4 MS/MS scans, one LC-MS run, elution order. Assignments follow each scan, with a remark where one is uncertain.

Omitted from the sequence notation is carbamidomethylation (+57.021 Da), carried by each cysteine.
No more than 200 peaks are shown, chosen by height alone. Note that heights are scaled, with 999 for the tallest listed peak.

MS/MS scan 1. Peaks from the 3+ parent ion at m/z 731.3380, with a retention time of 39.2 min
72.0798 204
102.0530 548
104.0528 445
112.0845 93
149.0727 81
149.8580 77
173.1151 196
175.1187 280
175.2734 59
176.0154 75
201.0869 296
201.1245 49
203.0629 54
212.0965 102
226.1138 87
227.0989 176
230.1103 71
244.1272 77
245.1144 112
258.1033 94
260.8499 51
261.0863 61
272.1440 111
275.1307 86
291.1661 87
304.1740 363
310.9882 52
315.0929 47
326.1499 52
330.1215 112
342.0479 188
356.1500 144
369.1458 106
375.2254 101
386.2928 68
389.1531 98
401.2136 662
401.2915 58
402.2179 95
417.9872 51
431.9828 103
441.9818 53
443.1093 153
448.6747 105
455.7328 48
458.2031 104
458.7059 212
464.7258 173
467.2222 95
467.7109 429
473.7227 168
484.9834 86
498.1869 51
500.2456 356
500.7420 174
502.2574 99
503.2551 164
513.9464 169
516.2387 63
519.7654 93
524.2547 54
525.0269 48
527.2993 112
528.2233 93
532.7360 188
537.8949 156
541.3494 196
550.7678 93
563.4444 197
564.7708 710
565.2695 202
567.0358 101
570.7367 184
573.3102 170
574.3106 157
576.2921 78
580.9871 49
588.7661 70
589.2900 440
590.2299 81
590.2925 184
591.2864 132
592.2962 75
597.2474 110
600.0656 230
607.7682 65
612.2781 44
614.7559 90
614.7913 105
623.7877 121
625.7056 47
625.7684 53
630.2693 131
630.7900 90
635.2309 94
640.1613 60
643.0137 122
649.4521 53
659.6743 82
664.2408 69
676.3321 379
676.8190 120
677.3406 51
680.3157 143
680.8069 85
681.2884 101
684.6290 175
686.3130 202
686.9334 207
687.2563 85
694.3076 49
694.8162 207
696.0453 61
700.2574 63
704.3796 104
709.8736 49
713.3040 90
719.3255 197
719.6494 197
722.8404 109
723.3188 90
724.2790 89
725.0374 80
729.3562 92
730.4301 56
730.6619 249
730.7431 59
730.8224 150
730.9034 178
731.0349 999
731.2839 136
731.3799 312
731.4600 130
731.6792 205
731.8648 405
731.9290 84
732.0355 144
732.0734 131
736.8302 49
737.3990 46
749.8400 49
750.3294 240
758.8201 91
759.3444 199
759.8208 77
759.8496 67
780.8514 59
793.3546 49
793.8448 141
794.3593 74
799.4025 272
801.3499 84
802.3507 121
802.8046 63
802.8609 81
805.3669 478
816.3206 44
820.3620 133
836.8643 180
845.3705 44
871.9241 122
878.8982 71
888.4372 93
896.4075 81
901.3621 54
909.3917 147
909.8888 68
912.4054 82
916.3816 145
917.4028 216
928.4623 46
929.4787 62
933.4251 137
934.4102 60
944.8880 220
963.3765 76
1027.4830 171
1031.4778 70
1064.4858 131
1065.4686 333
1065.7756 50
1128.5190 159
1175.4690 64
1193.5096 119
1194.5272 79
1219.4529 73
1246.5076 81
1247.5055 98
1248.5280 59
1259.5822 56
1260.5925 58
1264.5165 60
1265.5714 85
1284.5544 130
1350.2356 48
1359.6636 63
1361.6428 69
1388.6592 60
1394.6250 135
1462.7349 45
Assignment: unassigned

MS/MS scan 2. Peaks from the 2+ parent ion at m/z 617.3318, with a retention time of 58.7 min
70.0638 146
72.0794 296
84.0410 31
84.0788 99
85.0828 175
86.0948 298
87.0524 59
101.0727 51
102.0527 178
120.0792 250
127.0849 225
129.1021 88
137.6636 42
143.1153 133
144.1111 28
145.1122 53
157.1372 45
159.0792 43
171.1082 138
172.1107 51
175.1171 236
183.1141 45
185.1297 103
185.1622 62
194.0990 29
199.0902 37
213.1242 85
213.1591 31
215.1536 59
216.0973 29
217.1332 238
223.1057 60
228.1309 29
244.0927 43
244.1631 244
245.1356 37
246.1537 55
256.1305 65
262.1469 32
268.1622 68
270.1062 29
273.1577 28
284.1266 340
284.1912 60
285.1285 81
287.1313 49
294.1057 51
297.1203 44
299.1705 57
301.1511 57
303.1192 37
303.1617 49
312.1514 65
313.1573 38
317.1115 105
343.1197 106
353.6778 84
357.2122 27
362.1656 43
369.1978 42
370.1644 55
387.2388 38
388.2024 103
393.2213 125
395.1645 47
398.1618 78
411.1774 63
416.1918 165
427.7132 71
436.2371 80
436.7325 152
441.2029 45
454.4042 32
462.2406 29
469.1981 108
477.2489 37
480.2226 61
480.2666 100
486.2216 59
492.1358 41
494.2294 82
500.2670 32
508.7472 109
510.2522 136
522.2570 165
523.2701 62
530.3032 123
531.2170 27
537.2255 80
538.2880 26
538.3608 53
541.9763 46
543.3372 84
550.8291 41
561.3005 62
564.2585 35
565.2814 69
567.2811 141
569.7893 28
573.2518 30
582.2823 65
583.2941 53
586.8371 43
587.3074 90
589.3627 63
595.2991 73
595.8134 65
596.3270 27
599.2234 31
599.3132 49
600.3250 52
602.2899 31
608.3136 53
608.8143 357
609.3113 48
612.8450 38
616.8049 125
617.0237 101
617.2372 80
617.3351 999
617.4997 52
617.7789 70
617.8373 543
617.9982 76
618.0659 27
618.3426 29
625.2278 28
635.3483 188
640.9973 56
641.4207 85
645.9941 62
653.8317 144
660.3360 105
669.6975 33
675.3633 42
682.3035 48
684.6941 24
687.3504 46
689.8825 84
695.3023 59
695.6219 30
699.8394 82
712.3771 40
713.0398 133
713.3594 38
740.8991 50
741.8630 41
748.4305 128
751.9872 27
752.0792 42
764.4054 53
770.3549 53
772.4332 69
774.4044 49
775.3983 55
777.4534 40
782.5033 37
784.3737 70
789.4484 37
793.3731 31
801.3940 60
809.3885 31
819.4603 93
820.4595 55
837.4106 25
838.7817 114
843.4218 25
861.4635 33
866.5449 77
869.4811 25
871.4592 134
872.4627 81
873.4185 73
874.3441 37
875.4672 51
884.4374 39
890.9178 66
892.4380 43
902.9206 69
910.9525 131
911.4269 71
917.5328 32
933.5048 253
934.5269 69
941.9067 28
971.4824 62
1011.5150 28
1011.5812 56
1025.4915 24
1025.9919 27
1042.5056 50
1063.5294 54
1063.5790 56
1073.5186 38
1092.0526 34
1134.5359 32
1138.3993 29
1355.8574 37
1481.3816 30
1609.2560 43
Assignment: K(carb)ENALLEFAR
Confidence: 85%
Lower-ranked matches: nothing close
Elemental formula: C54H88N16O17
Cleavages seen: 8 of 9
Protein: Cysteine proteinase inhibitor (L484_024003, W9RNY7)
Residues: 68-77
Stretches of unproven order: K1-E2
Fragment assignments: 86.0948 -> imm(L/I) | 102.0527 -> imm(E) | 120.0792 -> imm(F) | 144.1111 -> a1 | 175.1171 -> y1 | 246.1537 -> y2 | 273.1577 -> a2 | 284.1266 -> b2-NH3 | 285.1285 -> b2-NH3 iso1 | 299.1705 -> internal-NAL | 301.1511 -> b2 | 393.2213 -> y3 | 398.1618 -> b3-NH3 | 469.1981 -> b4-NH3 | 486.2216 -> b4 | 522.2570 -> y4 | 523.2701 -> y9-NH3²⁺ | 582.2823 -> b5-NH3 | 599.3132 -> b5 | 608.3136 -> prec-H2O²⁺ | 608.8143 -> prec-NH3²⁺ | 609.3113 -> prec-NH3²⁺ iso1 | 635.3483 -> y5 | 748.4305 -> y6 | 819.4603 -> y7 | 820.4595 -> y7 iso1 | 933.5048 -> y8 | 971.4824 -> b8-NH3 | 1042.5056 -> b9-NH3

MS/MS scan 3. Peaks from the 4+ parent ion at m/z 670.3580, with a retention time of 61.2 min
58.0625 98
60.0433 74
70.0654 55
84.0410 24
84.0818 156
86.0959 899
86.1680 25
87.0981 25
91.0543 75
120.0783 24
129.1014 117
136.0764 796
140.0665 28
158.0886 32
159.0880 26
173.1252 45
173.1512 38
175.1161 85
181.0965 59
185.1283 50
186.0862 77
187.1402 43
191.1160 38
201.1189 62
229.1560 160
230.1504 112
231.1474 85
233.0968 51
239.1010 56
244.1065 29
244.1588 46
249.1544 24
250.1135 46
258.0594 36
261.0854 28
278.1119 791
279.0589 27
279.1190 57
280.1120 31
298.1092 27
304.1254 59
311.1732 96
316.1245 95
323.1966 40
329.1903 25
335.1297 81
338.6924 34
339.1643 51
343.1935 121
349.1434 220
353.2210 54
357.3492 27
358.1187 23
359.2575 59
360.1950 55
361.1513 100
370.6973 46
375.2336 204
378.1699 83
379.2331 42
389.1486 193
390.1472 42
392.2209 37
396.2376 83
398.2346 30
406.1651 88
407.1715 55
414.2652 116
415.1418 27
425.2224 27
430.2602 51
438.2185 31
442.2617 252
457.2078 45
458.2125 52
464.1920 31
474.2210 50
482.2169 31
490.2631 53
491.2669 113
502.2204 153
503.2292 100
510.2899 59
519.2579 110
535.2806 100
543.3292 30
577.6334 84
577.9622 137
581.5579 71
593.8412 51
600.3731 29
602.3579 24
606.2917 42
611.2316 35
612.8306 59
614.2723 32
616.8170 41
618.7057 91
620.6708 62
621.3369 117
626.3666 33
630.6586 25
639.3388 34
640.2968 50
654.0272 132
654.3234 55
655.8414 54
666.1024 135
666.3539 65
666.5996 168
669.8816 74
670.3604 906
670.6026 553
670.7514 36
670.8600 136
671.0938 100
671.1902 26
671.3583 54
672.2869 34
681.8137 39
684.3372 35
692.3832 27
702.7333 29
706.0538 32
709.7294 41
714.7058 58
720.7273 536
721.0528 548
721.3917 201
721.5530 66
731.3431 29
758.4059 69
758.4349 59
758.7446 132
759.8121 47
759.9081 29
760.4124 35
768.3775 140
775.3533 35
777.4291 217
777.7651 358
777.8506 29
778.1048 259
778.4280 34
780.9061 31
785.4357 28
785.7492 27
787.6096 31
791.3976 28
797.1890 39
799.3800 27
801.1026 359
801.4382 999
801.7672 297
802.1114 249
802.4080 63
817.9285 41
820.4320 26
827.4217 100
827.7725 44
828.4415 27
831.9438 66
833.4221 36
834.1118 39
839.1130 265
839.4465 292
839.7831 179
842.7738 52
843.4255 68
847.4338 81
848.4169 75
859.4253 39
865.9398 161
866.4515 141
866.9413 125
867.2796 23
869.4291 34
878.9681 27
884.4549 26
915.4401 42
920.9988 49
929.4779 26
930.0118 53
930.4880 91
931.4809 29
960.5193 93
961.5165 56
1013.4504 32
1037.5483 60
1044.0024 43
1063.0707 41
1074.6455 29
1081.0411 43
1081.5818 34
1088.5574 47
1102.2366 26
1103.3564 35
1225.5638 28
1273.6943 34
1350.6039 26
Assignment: none found

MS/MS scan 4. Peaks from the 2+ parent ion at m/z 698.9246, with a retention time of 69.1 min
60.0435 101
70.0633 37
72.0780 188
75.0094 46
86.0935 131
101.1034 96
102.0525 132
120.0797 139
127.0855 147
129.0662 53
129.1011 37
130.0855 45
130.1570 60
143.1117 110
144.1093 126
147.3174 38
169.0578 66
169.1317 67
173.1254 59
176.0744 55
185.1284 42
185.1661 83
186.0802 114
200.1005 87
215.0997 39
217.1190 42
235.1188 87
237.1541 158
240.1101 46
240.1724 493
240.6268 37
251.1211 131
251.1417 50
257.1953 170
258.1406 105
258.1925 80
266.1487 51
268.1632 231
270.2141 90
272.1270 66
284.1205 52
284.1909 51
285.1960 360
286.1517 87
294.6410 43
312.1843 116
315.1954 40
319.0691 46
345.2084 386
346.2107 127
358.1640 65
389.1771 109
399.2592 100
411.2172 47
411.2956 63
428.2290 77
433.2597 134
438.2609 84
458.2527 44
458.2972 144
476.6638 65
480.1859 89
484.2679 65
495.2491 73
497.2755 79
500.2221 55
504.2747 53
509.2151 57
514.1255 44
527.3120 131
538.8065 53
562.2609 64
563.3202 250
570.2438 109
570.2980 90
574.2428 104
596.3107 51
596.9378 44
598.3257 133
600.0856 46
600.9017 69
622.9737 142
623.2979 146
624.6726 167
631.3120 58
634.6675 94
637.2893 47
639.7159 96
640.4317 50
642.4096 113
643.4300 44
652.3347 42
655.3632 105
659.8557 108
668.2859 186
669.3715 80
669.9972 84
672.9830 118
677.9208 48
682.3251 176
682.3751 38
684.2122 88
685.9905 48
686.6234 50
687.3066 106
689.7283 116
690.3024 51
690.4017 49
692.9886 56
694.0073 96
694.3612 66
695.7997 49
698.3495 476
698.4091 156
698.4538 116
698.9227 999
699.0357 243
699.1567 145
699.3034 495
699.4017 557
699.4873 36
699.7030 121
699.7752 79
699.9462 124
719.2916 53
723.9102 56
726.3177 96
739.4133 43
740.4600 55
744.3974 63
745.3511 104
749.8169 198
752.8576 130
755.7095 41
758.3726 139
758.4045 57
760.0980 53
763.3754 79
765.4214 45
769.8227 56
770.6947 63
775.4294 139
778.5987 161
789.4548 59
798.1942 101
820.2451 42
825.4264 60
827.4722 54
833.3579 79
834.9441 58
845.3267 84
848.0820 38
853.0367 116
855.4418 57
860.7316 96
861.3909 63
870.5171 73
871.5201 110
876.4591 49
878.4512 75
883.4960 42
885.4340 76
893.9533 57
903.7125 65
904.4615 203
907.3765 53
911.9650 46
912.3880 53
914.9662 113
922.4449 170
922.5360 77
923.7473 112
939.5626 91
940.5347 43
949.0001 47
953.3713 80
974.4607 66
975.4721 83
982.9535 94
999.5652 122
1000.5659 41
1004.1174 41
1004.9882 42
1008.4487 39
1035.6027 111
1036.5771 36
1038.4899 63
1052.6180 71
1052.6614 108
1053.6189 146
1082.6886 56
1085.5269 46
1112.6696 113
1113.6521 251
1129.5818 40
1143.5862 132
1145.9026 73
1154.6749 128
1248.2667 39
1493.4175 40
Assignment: K(carb)ILEEVALIPTK
Confidence: 90%
Lower-ranked matches: nothing close
Elemental formula: C64H113N15O19
Cleavages seen: 6 of 11
Protein: 40S ribosomal protein S17-4 (L484_027227, W9S189)
Residues: 33-44
Stretches of unproven order: K1-I2, E5-V6, A7-L8, P10-K12
Fragment assignments: 70.0633 -> imm(P) | 72.0780 -> imm(V) | 86.0935 -> imm(L/I) | 102.0525 -> imm(E) | 129.1011 -> y1-H2O | 130.0855 -> y1-NH3 | 144.1093 -> a1 | 257.1953 -> a2 | 268.1632 -> b2-NH3 | 285.1960 -> b2 | 345.2084 -> y3 | 346.2107 -> y3 iso1 | 458.2972 -> y4 | 527.3120 -> b4 | 642.4096 -> y6 | 690.4017 -> prec-NH3²⁺ | 870.5171 -> y8 | 922.5360 -> b8-NH3 | 939.5626 -> b8 | 999.5652 -> y9 | 1000.5659 -> y9 iso1 | 1035.6027 -> b9-NH3 | 1052.6180 -> b9 | 1112.6696 -> y10

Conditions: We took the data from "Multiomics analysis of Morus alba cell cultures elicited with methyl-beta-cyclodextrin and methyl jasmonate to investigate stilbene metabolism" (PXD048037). The specimen is from Morus alba. Sample conditions: material: suspension culture cells; extract: total protein, phenol extraction, tryptic digest. Digestion was done with trypsin. Instrument: 6550 iFunnel Q-TOF LC/MS (fragmentation by CID).